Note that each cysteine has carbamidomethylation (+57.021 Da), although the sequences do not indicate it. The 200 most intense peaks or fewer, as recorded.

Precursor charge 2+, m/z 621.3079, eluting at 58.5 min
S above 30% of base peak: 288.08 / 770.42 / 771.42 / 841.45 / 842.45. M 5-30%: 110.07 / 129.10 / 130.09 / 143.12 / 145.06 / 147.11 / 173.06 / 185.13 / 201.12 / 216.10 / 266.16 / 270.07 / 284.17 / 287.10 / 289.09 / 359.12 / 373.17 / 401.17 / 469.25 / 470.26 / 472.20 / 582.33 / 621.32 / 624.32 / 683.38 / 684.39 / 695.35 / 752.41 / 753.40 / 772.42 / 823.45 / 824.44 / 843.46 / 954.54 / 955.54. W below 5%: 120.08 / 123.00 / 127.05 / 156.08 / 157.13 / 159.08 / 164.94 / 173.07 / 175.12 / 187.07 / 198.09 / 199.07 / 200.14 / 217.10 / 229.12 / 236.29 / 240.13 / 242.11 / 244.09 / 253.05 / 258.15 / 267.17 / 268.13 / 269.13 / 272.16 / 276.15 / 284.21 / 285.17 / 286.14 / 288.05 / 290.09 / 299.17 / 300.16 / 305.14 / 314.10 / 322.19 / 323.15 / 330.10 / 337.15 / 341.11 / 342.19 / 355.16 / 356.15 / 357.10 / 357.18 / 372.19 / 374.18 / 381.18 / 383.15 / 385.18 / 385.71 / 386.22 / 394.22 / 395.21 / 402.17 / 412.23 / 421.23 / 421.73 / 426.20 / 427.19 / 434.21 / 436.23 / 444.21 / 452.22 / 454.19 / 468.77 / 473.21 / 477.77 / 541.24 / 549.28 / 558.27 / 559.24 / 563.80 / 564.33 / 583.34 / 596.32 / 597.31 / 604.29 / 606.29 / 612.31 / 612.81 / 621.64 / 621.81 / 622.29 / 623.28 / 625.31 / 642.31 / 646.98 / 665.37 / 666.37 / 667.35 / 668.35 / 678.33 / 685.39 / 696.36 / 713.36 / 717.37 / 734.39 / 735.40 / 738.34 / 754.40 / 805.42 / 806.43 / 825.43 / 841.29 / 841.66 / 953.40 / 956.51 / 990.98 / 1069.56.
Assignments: y1 (147.11); y2 (284.17); y3 (412.23); y4 (469.25); y5 (582.33); y6 (683.38); y6++ (342.19); y7 (770.42); y7++ (385.71); y8 (841.45); y8++ (421.23); y9 (954.54); y9++ (477.77); y10 (1069.56); y11++ (563.80); b2 (173.06); b3 (288.08); b4 (401.17); b5 (472.20); b6 (559.24); y1-H2O (129.10); y1-NH3 (130.09); y2-H2O (266.16); y3-H2O (394.22); y4-NH3 (452.22); y6-H2O (665.37); y7-H2O (752.41); y8-H2O (823.45); y9-H2O++ (468.77); b3-H2O (270.07); b4-H2O (383.15); b5-H2O (454.19); a2 (145.06); a4 (373.17); a5 (444.21); prec-H2O++ (612.31); LA-CO internal (157.13); AS internal (159.08); LA internal (185.13); N(+0.98)L-CO internal (201.12); N(+0.98)L internal (229.12); GN(+0.98)L internal (286.14); LGQ internal (299.17); N(+0.98)LA internal (300.16); GQH internal (323.15); GN(+0.98)LA internal (357.18); imm H (110.07); y2-H2O M+1 (267.17); y2 M+1 (285.17); b3 M+1 (289.09); b3 M+2 (290.09); a4 M+1 (374.18); y7++ M+1 (386.22); b4 M+1 (402.17); y4 M+1 (470.26); b5 M+1 (473.21); y5 M+1 (583.34); prec-H2O++ M+1 (612.81); y6 M+1 (684.39); y7 M+1 (771.42); y7 M+2 (772.42); y8 M+1 (842.45); y8 M+2 (843.46); y9 M+1 (955.54)
Sequence: DGN(+0.98)LASTLGQHK, confident
Mods: deamidation on N3
Formula: C51H84N16O20
Mass error: -2.8 ppm
Intensity explained: 74%
Cleavages seen: 11 of 11

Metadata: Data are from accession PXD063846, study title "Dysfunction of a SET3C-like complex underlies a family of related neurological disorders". The sample is from Mus musculus. Recorded for this sample: strain: Flp-In T-REx 293; material: cells; genotype: TBLR1 knockout; treatment: bait: wild-type TBLR1-mCherry. Protease for the digest: trypsin. The peptide ions were fragmented by HCD.